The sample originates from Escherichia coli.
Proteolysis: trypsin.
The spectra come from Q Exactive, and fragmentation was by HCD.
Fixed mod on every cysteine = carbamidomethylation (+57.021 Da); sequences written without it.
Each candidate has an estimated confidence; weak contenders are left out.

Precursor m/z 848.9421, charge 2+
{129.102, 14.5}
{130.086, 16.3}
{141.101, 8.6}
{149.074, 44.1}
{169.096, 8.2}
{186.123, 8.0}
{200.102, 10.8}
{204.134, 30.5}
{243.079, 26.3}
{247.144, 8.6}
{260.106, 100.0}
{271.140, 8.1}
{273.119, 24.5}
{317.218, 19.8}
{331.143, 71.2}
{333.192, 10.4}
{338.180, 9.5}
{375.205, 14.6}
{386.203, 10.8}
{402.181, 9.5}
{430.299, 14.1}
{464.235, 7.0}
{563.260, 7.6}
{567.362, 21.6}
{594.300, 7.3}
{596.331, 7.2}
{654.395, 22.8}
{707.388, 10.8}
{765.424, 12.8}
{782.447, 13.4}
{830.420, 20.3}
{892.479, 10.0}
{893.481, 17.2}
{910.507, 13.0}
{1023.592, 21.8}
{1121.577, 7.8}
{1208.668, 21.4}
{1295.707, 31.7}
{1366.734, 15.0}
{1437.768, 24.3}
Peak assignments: -
Plausible peptides: not identified
Neutral mass: 1695.870 Da